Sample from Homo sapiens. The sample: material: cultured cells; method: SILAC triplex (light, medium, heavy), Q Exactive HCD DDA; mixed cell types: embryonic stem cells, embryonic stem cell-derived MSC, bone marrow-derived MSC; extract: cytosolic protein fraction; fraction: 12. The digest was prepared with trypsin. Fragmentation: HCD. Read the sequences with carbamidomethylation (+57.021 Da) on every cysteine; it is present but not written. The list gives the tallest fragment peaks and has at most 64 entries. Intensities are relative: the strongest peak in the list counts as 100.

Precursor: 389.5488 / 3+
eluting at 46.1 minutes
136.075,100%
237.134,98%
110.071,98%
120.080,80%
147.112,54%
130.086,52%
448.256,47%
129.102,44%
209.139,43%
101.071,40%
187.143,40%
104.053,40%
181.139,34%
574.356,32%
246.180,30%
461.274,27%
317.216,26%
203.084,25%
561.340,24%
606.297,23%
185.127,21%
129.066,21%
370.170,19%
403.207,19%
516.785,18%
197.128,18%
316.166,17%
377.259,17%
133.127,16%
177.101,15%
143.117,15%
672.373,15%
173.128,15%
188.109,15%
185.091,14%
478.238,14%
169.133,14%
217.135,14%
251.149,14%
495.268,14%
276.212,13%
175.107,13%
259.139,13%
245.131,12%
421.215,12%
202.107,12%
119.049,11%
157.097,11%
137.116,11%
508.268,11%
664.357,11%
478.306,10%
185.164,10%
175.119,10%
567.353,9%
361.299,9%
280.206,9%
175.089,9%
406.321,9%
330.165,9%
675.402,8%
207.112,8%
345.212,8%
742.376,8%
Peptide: HVPSGQIMAVK
Match confidence: 99%
Formula: C51H87N15O14S
Calculated mass: 1165.6278 Da
Intensity explained: 48%
Bond coverage: 8 of 10
Protein: Dual specificity mitogen-activated protein kinase kinase 6 (MAP2K6, P52564)
Residues: 72-82
Measured neutral mass: 1165.625 Da
Stretches of unproven order: H1-V2, P3-S4
Fragment annotation: 147.112 (y(1)), 246.180 (y(2)), 317.216 (y(3)), 448.256 (y(4)), 561.340 (y(5)), 237.134 (b(2)), 421.215 (b(4)), 478.238 (b(5)), 606.297 (b(6)), 129.102 (y(1)-H2O), 130.086 (y(1)-NH3), 672.373 (y(6)-NH3), 403.207 (b(4)-H2O), 202.107 (b(4)-H2O 2+), 209.139 (a(2)), 316.166 (internal IMA), 370.170 (internal PSGQ), 101.071 (imm(Q)), 104.053 (imm(M)), 110.071 (imm(H))